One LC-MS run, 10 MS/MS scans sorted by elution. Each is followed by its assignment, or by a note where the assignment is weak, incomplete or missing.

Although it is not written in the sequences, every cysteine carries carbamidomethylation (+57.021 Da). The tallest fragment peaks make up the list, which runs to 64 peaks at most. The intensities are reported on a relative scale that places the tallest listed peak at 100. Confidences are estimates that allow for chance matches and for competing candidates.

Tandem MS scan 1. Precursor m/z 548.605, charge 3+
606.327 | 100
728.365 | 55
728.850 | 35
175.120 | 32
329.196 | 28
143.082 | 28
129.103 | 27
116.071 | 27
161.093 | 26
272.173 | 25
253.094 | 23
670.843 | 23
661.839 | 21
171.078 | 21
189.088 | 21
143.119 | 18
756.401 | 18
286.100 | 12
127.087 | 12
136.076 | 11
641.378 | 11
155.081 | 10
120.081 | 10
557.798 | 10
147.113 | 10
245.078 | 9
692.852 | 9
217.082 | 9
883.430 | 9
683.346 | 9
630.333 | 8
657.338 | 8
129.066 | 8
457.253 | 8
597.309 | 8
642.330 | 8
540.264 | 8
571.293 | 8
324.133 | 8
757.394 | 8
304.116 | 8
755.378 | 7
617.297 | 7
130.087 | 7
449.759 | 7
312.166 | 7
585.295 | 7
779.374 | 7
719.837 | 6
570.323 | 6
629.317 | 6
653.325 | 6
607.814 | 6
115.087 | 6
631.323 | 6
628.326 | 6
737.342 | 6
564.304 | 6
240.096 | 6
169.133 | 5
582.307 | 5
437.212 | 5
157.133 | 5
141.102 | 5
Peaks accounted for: 175.120 [y1] | 329.196 [y3] | 457.253 [y4] | 641.378 [y6] | 756.401 [y7] | 449.759 [y8^2+] | 557.798 [y10^2+] | 606.327 [y11^2+] | 670.843 [y12^2+] | 728.365 [y13^2+] | 189.088 [b2] | 304.116 [b3] | 312.166 [y3-NH3] | 661.839 [y12-H2O^2+] | 719.837 [y13-NH3^2+] | 171.078 [b2-H2O] | 286.100 [b3-H2O] | 161.093 [a2] | 127.087 [int PG-CO] | 155.081 [int PG] | 217.082 [int TD] | 245.078 [int DE]
Top hit: STDEPSEK(me)DALQPGR (85%); STDEPSE(me)KDALQPGR (5%)
Modifications: methylation on K8
Theoretical neutral mass: 1642.7798 Da
Bond coverage: 10 of 14
Protein match: Fructose-1,6-bisphosphatase 1 (FBP1, P09467)

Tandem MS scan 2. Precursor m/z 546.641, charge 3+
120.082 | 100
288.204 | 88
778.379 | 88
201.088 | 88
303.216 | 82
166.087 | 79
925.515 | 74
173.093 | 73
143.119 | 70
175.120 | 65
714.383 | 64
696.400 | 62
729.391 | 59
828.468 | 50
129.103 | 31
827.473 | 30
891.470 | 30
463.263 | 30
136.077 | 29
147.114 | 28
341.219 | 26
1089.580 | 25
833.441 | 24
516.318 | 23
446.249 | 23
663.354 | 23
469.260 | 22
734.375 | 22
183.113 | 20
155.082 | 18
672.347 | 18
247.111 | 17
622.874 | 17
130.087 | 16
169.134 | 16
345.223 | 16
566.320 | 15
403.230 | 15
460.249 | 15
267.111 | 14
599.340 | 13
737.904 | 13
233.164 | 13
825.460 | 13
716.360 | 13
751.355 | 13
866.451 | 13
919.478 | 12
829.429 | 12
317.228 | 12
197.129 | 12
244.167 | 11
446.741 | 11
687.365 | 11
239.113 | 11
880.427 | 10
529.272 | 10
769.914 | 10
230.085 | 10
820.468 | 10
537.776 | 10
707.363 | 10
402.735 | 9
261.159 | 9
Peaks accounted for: 175.120 [y1] | 303.216 [y2] | 402.735 [y6^2+] | 919.478 [y7] | 460.249 [y7^2+] | 566.320 [y9^2+] | 622.874 [y10^2+] | 696.400 [y11^2+] | 769.914 [y12^2+] | 247.111 [b2] | 183.113 [b2-CH4SO] | 120.082 [imm F]
Top hit: VM(ox)FLLVDK(me2)ETDKR (85%); something unlisted (15%)
Modifications: oxidation on M2 and dimethylation on K8
Theoretical neutral mass: 1636.8858 Da
Bond coverage: 8 of 12

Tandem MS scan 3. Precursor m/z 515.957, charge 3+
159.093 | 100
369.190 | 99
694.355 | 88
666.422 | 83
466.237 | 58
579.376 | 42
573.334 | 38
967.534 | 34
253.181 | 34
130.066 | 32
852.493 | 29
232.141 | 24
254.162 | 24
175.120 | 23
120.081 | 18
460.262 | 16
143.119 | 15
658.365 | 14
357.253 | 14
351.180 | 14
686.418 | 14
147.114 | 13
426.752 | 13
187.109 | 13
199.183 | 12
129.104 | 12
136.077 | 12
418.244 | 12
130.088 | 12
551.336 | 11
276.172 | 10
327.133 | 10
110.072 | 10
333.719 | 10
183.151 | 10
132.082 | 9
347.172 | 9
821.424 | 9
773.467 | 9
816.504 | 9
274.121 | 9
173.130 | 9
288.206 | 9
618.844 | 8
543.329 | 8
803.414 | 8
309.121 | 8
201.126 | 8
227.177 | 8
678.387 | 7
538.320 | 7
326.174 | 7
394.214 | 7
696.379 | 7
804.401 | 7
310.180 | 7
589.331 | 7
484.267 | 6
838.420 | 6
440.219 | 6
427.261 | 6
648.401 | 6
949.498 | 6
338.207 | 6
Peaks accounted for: 147.114 [y1] | 310.180 [y2] | 579.376 [y4] | 666.422 [y5] | 333.719 [y5^2+] | 852.493 [y6] | 426.752 [y6^2+] | 967.534 [y7] | 484.267 [y7^2+] | 589.331 [y9^2+] | 254.162 [b2] | 369.190 [b3] | 466.237 [b4] | 694.355 [b6] | 618.844 [b10^2+] | 129.104 [y1-H2O] | 130.088 [y1-NH3] | 648.401 [y5-H2O] | 418.244 [y6-NH3^2+] | 949.498 [y7-H2O] | 351.180 [b3-H2O] | 173.130 [int SL-CO] | 201.126 [int SL] | 274.121 [int WS] | 326.174 [int DPI] | 357.253 [int SLK(me2)] | 543.329 [int WSLK(me2)] | 136.077 [imm Y] | 159.093 [imm W]
Top hit: RPDPIDWSLK(me2)YK (85%); something unlisted (15%)
Modifications: dimethylation on K10
Theoretical neutral mass: 1544.8351 Da
Bond coverage: 9 of 11
Protein match: Glycine amidinotransferase, mitochondrial (GATM, P50440)

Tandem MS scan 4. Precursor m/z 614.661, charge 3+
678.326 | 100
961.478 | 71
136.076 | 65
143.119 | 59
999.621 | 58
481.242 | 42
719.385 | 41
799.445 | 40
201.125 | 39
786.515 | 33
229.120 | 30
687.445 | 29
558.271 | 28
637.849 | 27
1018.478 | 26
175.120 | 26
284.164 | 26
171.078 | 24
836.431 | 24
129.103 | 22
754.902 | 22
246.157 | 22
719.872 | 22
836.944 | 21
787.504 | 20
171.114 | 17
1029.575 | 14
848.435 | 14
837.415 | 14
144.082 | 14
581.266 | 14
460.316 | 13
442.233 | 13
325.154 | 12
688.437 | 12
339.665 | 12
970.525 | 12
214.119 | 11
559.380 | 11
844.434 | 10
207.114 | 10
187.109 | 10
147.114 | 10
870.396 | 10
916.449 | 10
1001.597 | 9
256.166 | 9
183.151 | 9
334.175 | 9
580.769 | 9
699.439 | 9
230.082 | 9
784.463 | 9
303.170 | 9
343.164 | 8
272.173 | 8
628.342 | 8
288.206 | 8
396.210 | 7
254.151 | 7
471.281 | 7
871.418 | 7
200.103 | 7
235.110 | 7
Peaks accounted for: 175.120 [y1] | 799.445 [y7] | 471.281 [y8^2+] | 637.849 [y11^2+] | 719.385 [y12^2+] | 754.902 [y13^2+] | 836.431 [y14^2+] | 171.114 [b2] | 334.175 [b3] | 143.119 [a2] | 136.076 [imm Y]
Top hit: GIYAYGFEK(me)PSAIQQR (40%); something unlisted (60%)

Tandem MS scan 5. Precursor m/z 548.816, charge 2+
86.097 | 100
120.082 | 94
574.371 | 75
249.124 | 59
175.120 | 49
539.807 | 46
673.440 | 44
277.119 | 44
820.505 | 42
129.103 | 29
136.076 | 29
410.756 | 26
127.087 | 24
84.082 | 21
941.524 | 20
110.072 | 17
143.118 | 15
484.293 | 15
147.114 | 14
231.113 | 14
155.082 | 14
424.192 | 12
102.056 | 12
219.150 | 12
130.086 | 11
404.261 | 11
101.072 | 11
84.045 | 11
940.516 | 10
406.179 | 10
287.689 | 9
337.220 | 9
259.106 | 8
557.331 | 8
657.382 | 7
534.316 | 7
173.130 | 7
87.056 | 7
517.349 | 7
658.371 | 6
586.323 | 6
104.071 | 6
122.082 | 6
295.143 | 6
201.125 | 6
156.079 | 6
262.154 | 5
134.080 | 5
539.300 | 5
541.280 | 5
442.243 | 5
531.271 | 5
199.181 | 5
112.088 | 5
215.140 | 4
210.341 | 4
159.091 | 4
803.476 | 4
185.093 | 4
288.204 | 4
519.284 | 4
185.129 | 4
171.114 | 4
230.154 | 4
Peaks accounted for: 175.120 [y1] | 404.261 [y3] | 517.349 [y4] | 574.371 [y5] | 287.689 [y5^2+] | 673.440 [y6] | 337.220 [y6^2+] | 820.505 [y7] | 410.756 [y7^2+] | 484.293 [y8^2+] | 277.119 [b2] | 424.192 [b3] | 803.476 [y7-NH3] | 259.106 [b2-H2O] | 406.179 [b3-H2O] | 102.056 [a1] | 249.124 [a2] | 539.807 [prec-H2O^2+] | 143.118 [int GL-CO] | 171.114 [int GL] | 173.130 [int LS-CO] | 201.125 [int LS] | 295.143 [int FF] | 84.045 [imm E-H2O] | 86.097 [imm L/I] | 112.088 [imm R-NH3] | 120.082 [imm F]
Top hit: EFFVGLSK(me)R (90%)
Modifications: methylation on K8
Theoretical neutral mass: 1095.6077 Da
Bond coverage: 7 of 8
Protein match: N(G),N(G)-dimethylarginine dimethylaminohydrolase 1 (DDAH1, O94760)

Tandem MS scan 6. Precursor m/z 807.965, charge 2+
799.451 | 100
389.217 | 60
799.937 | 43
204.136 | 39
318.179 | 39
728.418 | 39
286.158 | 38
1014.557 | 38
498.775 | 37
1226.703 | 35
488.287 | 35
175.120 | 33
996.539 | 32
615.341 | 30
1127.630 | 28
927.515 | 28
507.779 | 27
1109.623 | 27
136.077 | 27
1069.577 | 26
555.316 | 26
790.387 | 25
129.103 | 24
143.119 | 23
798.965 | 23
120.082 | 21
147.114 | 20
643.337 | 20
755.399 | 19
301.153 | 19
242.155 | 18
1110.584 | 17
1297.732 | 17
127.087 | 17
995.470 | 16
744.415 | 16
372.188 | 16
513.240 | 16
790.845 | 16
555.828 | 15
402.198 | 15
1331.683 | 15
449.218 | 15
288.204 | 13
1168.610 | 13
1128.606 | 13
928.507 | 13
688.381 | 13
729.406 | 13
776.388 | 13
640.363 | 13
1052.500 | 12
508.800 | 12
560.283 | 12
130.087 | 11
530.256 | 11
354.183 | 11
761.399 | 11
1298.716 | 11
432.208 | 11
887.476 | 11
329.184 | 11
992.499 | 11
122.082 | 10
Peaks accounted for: 147.114 [y1] | 204.136 [y2] | 318.179 [y3] | 389.217 [y4] | 488.287 [y5] | 615.341 [b5] | 728.418 [b6] | 799.451 [b7] | 927.515 [b8] | 1014.557 [b9] | 507.779 [b9^2+] | 1127.630 [b10] | 1226.703 [b11] | 1297.732 [b12] | 129.103 [y1-H2O] | 130.087 [y1-NH3] | 301.153 [y3-NH3] | 372.188 [y4-NH3] | 996.539 [b9-H2O] | 498.775 [b9-H2O^2+] | 1109.623 [b10-H2O] | 1110.584 [b10-NH3] | 555.316 [b10-H2O^2+] | 640.363 [b12-H2O^2+] | 798.965 [prec-H2O^2+] | 329.184 [int QSI]
Top hit: K(me)ELSE(me)IAQSIVANGK (50%); K(me)E(me)LSEIAQSIVANGK (35%); KE(me)LSE(me)IAQSIVANGK (5%)
Protein match: Fructose-bisphosphate aldolase B (ALDOB, P05062)

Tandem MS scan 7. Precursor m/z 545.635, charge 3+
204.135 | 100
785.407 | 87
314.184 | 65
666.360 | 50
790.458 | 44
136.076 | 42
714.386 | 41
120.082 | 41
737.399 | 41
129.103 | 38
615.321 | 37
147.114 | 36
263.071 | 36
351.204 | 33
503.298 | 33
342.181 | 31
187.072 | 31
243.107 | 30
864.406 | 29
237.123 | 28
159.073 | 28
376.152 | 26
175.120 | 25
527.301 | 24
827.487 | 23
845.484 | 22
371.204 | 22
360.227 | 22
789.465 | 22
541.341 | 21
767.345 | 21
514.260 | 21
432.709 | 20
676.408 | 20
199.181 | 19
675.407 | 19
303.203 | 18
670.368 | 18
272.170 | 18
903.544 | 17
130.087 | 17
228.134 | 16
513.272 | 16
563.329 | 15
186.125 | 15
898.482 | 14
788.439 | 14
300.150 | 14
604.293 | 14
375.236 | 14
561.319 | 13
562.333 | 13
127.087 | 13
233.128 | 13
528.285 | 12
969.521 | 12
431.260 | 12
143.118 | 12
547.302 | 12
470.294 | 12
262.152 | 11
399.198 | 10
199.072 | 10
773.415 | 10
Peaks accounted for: 175.120 [y1] | 262.152 [y2] | 375.236 [y3] | 503.298 [y4] | 666.360 [y5] | 737.399 [y6] | 470.294 [b4] | 541.341 [b5] | 670.368 [b6] | 785.407 [b7] | 898.482 [b8] | 969.521 [b9] | 136.076 [imm Y]
Top hit: K(me)LE(me)AAEDIAYQLSR (70%); something unlisted (30%)

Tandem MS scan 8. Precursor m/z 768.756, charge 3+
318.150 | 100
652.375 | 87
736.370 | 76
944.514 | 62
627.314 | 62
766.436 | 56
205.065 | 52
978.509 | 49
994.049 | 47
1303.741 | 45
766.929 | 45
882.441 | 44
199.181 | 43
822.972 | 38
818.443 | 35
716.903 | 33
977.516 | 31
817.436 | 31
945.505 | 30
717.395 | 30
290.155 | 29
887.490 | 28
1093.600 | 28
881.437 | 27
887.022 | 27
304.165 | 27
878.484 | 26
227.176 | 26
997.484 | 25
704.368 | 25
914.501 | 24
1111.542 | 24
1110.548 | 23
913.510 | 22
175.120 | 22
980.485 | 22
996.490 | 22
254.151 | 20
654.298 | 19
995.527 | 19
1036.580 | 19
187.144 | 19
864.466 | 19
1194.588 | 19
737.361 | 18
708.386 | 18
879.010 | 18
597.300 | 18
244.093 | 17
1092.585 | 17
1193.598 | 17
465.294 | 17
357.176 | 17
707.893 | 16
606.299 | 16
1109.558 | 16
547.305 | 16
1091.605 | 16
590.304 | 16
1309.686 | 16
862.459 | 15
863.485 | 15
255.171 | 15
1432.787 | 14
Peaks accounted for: 175.120 [y1] | 304.165 [y2] | 627.314 [y5] | 1036.580 [y9] | 1093.600 [y10] | 547.305 [y10^2+] | 1303.741 [y12] | 652.375 [y12^2+] | 1432.787 [y13] | 716.903 [y13^2+] | 766.436 [y14^2+] | 822.972 [y15^2+] | 944.514 [y17^2+] | 994.049 [y18^2+] | 205.065 [b2] | 318.150 [b3] | 707.893 [y13-H2O^2+] | 708.386 [y13-NH3^2+] | 878.484 [y16-NH3^2+] | 254.151 [b3-CH4SO] | 290.155 [a3] | 244.093 [int DQ] | 357.176 [int DQL]
Top hit: M(ox)GLVDQLVEPLGPGLK(me)PPEER (85%); something unlisted (15%)
Modifications: oxidation on M1 and methylation on K16
Theoretical neutral mass: 2303.2195 Da
Bond coverage: 12 of 20
Protein match: Trifunctional enzyme subunit alpha, mitochondrial (HADHA, P40939)

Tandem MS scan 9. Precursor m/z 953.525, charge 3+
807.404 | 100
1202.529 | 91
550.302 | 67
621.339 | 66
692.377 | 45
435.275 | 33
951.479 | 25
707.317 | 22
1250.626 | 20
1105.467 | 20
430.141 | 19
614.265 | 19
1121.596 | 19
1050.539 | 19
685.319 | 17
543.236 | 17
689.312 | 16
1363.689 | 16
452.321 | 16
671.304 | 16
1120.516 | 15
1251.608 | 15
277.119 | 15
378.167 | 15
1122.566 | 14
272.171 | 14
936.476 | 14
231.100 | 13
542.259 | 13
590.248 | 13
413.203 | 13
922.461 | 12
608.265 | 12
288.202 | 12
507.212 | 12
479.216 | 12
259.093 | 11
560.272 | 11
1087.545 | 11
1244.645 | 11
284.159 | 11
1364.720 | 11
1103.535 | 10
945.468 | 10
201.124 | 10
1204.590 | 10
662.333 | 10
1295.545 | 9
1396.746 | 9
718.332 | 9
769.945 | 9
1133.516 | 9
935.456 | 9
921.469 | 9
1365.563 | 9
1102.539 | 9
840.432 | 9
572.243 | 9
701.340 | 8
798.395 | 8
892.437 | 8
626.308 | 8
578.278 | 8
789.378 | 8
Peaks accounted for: 951.479 [y9] | 1050.539 [y10] | 1121.596 [y11] | 1250.626 [y12] | 1363.689 [y13] | 452.321 [b4] | 1396.746 [b14]
Top hit: KPLLPYTPGSDVAGVIEAVGDNASAFK(me)K (25%); KPLLPYTPGSDVAGVIEAVGD(me)NASAFKK (5%); something unlisted (70%)

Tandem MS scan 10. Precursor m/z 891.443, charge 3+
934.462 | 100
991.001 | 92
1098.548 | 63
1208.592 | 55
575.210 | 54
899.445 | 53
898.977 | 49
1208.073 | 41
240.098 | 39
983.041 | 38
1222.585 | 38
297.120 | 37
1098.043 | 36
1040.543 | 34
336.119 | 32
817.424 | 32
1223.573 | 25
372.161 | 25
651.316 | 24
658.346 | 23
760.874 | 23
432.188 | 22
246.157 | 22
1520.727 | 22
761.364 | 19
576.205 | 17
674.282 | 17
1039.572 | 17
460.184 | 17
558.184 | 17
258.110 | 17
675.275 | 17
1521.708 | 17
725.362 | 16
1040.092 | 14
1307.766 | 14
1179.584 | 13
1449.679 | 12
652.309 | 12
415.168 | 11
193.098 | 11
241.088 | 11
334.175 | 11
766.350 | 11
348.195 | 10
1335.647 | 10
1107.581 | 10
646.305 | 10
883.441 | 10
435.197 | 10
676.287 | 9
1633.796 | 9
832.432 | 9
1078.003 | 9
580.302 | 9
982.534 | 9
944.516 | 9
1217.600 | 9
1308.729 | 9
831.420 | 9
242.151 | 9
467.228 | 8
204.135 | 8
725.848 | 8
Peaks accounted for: 246.157 [y2] | 651.316 [y5] | 766.350 [y6] | 1222.585 [y10] | 1335.647 [y11] | 1449.679 [y12] | 725.362 [y12^2+] | 1520.727 [y13] | 760.874 [y13^2+] | 1633.796 [y14] | 817.424 [y14^2+] | 934.462 [y16^2+] | 991.001 [y17^2+] | 1040.543 [y18^2+] | 1098.043 [y19^2+] | 1179.584 [y20^2+] | 1208.073 [y21^2+] | 258.110 [b2] | 1223.573 [b11] | 240.098 [b2-H2O] | 297.120 [b3-H2O] | 460.184 [b4-H2O] | 575.210 [b5-H2O] | 576.205 [b5-NH3] | 674.282 [b6-H2O] | 675.275 [b6-NH3] | 336.119 [int GYD] | 1098.548 [y19^2+ isotope]
Top hit: EQGYDVIAYLANIGQK(me)EDFEEAR (60%); EQGYDVIAYLANIGQKE(me)DFEEAR (20%); EQGYDVIAYLANIGQKED(me)FEEAR (5%)
Protein match: Argininosuccinate synthase (ASS1, P00966)

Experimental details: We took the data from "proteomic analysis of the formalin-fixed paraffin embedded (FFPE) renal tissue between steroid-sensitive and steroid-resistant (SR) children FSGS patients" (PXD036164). Sample: Homo sapiens. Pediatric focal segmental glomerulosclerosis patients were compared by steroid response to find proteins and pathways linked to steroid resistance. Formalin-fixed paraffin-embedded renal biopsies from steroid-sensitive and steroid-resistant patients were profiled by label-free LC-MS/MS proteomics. Recorded for this sample: material: kidney biopsy, formalin-fixed paraffin-embedded; clinical group: focal segmental glomerulosclerosis (children). Digestion enzyme: trypsin. The measurements used Q Exactive HF as the mass spectrometer and HCD for fragmentation.